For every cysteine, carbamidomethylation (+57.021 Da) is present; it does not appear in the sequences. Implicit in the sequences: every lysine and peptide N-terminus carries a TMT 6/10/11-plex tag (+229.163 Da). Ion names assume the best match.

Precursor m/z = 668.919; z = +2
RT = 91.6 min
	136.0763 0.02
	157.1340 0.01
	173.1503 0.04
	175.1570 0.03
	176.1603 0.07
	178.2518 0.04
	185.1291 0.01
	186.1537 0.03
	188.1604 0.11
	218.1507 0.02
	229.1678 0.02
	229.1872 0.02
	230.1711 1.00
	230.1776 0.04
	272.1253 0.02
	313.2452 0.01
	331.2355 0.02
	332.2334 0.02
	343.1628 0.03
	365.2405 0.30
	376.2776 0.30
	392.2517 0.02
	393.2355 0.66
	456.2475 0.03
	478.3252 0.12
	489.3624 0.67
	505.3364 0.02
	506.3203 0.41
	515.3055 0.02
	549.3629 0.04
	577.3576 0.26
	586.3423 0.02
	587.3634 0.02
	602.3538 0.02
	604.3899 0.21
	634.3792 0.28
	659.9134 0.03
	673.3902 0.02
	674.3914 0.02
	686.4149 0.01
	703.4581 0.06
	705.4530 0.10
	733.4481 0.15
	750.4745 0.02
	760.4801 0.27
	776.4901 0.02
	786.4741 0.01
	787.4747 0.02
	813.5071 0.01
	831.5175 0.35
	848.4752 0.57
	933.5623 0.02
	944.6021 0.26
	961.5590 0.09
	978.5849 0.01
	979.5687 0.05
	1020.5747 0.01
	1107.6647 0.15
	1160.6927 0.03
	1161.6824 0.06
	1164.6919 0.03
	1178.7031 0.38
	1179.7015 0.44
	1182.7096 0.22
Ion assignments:
y1 +K 376.2776
y2 +L 489.3624
y3 +D 604.3899
y4 +V 703.4581
y5 +G 760.4801
y6 +A 831.5175
y7 +L 944.6021
b1 +Y 393.2355
b2 +L 506.3203
b3 +A 577.3576
b4 +G 634.3792
b5 +V 733.4481
b6 +D 848.4752
b7 +L 961.5590
y3-NH3 587.3634
y6-H2O 813.5071
a1 365.2405
a2 478.3252
a3 549.3629
a5 705.4530
a7 933.5623
prec-H2O++ 659.9134
int(LA-CO) 157.1340
int(LA) 185.1291
int(GVD) 272.1253
int(AGVD) 343.1628
Y immonium 136.0763
intact tag 230.1711
Top hit: YLAGVDLK
Chance of being right: 99%
Chemical formula: C57[13C]8H107N11[15N]2O16; Calculated monoisotopic mass: 1335.8168 Da; Cleavages seen: 7 of 7; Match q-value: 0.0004; Taxon: Desulfitobacterium hafniense; Order not fixed by the main ion series: none

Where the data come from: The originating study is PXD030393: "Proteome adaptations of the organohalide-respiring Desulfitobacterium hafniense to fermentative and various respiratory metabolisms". In terms of species, the sample is from Desulfitobacterium hafniense DCB-2. Experimental condition: strain: DCB-2; material: cells; extract: OFF-Gel peptide fraction; fraction: 06. Protease used: trypsin. Acquired on Orbitrap Fusion Lumos with HCD.